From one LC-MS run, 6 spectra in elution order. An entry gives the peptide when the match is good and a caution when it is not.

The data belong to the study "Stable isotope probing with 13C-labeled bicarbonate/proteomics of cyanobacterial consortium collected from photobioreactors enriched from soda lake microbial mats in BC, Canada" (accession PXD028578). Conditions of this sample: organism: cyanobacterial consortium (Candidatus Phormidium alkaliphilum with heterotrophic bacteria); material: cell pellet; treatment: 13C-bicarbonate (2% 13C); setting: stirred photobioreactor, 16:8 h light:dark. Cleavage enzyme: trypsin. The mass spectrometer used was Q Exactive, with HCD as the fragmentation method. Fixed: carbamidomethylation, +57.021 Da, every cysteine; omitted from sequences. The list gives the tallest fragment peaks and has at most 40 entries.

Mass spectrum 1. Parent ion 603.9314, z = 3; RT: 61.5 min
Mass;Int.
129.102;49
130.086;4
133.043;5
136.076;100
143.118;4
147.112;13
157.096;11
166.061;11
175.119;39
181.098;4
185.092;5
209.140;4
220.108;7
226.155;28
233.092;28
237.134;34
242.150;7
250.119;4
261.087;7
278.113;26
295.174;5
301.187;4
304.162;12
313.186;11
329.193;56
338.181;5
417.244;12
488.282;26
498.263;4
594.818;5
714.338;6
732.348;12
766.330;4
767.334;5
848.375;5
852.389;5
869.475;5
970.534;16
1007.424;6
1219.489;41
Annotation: 133.043 -> imm. C(cam) | 136.076 -> imm. Y | 157.096 -> SP-28 internal | 175.119 -> y1 | 185.092 -> SP internal | 226.155 -> PK internal | 250.119 -> a2 | 261.087 -> b2-17 | 278.113 -> b2 | 295.174 -> SPK-18 internal | 304.162 -> y2 | 313.186 -> SPK internal | 417.244 -> y3 | 488.282 -> y4 | 714.338 -> y6-18 | 732.348 -> y6 | 766.330 -> y13(2+) | 1219.489 -> y10
Peptide candidates:
- YNSPKPDCDEDAIER picked at isotope +1 (0.99)
PTMs: only the fixed ones | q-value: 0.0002 | Precursor neutral mass: 1808.772 Da (M+1 peak)

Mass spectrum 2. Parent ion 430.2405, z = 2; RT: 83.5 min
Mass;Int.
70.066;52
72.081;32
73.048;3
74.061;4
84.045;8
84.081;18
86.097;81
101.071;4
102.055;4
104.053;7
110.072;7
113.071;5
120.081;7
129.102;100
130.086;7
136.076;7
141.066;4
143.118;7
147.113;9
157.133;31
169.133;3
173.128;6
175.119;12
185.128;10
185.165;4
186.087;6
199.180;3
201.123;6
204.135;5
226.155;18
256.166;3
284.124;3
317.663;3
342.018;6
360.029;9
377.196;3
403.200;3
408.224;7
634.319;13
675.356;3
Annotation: 70.066 -> imm. P | 84.045 -> imm. E-18 | 84.081 -> imm. K-17 | 102.055 -> imm. E | 120.081 -> imm. F | 129.102 -> y1-18 | 130.086 -> y1-17 | 147.113 -> y1 | 204.135 -> y2 | 226.155 -> b2 | 284.124 -> PEG internal | 317.663 -> y6(2+) | 408.224 -> y4 | 634.319 -> y6
Peptide candidates:
- PKPEGFGK (0.70)
Precursor neutral mass: 858.466 Da

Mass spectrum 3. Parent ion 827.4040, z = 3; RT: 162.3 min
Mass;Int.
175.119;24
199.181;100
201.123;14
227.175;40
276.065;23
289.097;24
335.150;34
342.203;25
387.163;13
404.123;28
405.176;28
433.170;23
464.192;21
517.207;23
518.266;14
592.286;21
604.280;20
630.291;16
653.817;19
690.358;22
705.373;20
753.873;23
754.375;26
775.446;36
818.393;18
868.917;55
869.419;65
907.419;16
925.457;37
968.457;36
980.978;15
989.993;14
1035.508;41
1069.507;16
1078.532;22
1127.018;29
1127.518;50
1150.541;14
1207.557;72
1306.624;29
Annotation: 175.119 -> y1 | 199.181 -> a2 | 201.123 -> SL internal | 227.175 -> b2 | 276.065 -> DC internal | 289.097 -> CQ internal | 335.150 -> y2 | 342.203 -> b3 | 404.123 -> DCQ internal | 464.192 -> y3 | 517.207 -> LDCQ internal | 592.286 -> y4 | 604.280 -> y10(2+) | 630.291 -> b5 | 653.817 -> y11(2+) | 705.373 -> y5 | 753.873 -> y13(2+) | 754.375 -> y13(2+) 13C | 818.393 -> y14(2+) | 868.917 -> y15(2+) | 869.419 -> y15(2+) 13C | 925.457 -> y16(2+) | 980.978 -> y17-17(2+) | 1035.508 -> y8 | 1069.507 -> y18(2+) | 1127.018 -> y19(2+) | 1127.518 -> y19(2+) 13C | 1150.541 -> y9 | 1207.557 -> y10 | 1306.624 -> y11
Peptide candidates:
- LLDCQITESLVGDGCILKECR picked at isotope +1 (0.99)
PTMs: only the fixed ones | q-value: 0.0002 | Precursor neutral mass: 2479.190 Da (M+1 peak)

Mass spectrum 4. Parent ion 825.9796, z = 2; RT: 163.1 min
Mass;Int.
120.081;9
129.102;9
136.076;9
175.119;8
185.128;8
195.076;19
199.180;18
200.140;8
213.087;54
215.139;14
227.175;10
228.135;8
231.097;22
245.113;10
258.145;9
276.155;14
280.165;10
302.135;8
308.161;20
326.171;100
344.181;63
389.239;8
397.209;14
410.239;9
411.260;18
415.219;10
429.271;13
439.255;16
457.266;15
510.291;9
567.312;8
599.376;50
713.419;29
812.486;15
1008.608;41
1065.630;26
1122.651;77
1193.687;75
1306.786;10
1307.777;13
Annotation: 129.102 -> y1-18 | 185.128 -> IA internal | 199.180 -> LI-28 internal | 213.087 -> b2-18 | 215.139 -> TL internal | 227.175 -> LI internal | 231.097 -> b2 | 258.145 -> y2-18 | 276.155 -> y2 | 326.171 -> b3-18 | 344.181 -> b3 | 389.239 -> y3 | 410.239 -> PVVN internal | 429.271 -> a4 | 439.255 -> b4-18 | 457.266 -> b4 | 510.291 -> b5-18 | 567.312 -> b6-18 | 599.376 -> y5 | 713.419 -> y6 | 812.486 -> y7 | 1008.608 -> y9 | 1065.630 -> y10 | 1122.651 -> y11 | 1193.687 -> y12
Peptide candidates:
- ETLIAGGPVVNPLLEK picked at isotope +1 (0.99)
PTMs: none | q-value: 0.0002 | Precursor neutral mass: 1649.945 Da (M+1 peak)

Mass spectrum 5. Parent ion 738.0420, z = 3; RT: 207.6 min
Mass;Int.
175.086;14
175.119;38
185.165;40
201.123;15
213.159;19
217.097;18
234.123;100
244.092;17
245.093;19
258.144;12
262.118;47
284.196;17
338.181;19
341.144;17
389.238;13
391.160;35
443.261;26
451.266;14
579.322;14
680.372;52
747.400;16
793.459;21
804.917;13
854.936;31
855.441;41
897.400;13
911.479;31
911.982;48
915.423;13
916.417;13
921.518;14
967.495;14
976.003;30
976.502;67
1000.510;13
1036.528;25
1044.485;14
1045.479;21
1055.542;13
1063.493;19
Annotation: 175.119 -> y1 | 234.123 -> b4-18(2+) | 338.181 -> y2 | 451.266 -> y3 | 579.322 -> y4 | 680.372 -> y5 | 793.459 -> y6 | 854.936 -> y14-18(2+) | 855.441 -> y14-18(2+) 13C | 897.400 -> b8-18 | 915.423 -> b8 | 921.518 -> y7 | 1036.528 -> y8 | 1044.485 -> b9-18 | 1045.479 -> b9-18 13C
Peptide candidates:
- FVTHVDESFIDQLTQLYR picked at isotope +1 (0.10)
- NFEITD(+14.02)AIRDYVEEKVEK (0.10)
- NFEITDAIRD(+14.02)YVEEKVEK (0.10)
- NFEITDAIRDYVEEKVE(+14.02)K (0.05)
Precursor neutral mass: 2211.104 Da (M+1 peak)

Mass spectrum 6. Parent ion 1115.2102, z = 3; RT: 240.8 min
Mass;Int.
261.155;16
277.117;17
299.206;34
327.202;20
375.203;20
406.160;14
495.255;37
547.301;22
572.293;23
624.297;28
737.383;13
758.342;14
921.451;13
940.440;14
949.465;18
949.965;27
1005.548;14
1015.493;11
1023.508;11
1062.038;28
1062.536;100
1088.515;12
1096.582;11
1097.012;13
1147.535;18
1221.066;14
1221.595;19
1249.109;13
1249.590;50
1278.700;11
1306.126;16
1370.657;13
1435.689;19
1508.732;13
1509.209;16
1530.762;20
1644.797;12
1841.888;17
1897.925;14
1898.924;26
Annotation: 261.155 -> y2 | 277.117 -> FE internal | 299.206 -> a4 | 327.202 -> b4 | 375.203 -> GAVF internal | 406.160 -> FEE internal | 495.255 -> y4 | 624.297 -> y5 | 737.383 -> y6 | 921.451 -> y16(2+) | 949.965 -> y17(2+) | 1015.493 -> y18(2+) | 1088.515 -> y19-17(2+) | 1097.012 -> y19(2+) | 1147.535 -> y20(2+) | 1221.066 -> y21(2+) | 1249.590 -> y22(2+) | 1306.126 -> y23(2+) | 1370.657 -> y24(2+) | 1530.762 -> y13 | 1841.888 -> y16 | 1898.924 -> y17
Peptide candidates:
- VGAVFEELGFTYMGPVDGHN(+0.98)LEELIESFNK picked at isotope +1 (0.90)
PTMs: deamidation on N20 | Precursor neutral mass: 3342.609 Da (M+1 peak)